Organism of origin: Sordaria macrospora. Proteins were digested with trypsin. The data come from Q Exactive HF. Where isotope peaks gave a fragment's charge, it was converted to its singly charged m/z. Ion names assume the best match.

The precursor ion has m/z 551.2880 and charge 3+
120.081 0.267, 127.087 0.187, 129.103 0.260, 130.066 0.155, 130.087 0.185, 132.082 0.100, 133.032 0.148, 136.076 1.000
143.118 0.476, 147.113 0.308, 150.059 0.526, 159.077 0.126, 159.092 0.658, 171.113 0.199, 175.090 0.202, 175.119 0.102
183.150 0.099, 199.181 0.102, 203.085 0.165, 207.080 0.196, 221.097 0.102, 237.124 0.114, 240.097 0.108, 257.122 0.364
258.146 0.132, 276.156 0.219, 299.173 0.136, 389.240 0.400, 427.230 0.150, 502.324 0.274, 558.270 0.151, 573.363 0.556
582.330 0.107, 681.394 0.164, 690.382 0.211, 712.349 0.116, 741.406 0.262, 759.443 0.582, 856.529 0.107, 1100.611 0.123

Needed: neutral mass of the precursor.
Subtract 1.00728 from the m/z and multiply the result by 3: 1650.842 Da.

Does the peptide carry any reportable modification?
Modifications to report: none.

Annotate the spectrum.
129.10 → y1-H2O
130.09 → y1-NH3
136.08 → immonium Y
143.12 → a2
147.11 → y1
159.09 → immonium W
171.11 → b2
175.09 → int(MA-CO)
203.09 → int(MA)
258.15 → y2-H2O
276.16 → y2
299.17 → b3
389.24 → y3
427.23 → b4
502.32 → y4
558.27 → b5
573.36 → y5
712.35 → b7-H2O
759.44 → y6

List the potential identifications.
AVQQMATYWAILEK
Chance of being right: 99%
Close rivals: none found

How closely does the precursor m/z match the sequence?
The calculated m/z equals 551.2886; accordingly, the error equals -1.1 ppm.

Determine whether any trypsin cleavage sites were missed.
None present.

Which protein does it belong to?
Protein PBDC1 homolog (SMACR_08614, A0A8S8ZHK7), residues 30 to 43.